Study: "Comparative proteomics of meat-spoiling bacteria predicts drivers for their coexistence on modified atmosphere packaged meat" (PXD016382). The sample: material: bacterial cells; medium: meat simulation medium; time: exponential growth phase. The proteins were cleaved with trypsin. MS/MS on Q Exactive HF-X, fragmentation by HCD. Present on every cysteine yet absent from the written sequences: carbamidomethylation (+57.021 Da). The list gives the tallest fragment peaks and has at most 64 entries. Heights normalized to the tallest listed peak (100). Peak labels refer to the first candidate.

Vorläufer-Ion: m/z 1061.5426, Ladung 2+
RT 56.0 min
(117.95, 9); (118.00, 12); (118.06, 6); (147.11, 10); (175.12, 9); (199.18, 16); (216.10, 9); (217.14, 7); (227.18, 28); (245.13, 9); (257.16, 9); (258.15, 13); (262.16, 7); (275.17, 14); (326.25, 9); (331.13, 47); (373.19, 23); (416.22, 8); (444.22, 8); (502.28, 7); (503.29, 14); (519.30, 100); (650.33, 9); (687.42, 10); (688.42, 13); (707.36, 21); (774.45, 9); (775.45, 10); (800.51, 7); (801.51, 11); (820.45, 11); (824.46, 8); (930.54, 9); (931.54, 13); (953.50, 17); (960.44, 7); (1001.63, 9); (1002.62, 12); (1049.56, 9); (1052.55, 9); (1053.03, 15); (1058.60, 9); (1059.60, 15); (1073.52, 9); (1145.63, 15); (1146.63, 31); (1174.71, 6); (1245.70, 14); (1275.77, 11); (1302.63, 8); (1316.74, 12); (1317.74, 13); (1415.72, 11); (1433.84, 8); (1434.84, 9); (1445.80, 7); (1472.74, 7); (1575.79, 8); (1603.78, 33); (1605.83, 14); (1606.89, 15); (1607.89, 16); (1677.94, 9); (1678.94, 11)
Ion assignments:
y1 +K 147.11
y2 +Q 275.17
y4 +PF 519.30
y6 +GM 707.36
y7 +L 820.45
y9 +TQ 1049.56
y14++ 824.46
y16++ +EE 953.50
b8 960.44
b9 +L 1073.52
b11 +TQ 1302.63
b12 +L 1415.72
b13 +G 1472.74
b14 +M 1603.78
y2-H2O 257.16
y2-NH3 258.15
y4-NH3 502.28
a14 1575.79
precursor-NH3++ 1053.03
internal PFQ 373.19
Leading candidate: TDEESRELLTQLGMPFQK (99%)
Elemental formula: C91H148N24O32S; Calculated monoisotopic mass: 2121.0412 Da; Share of listed intensity explained: 39%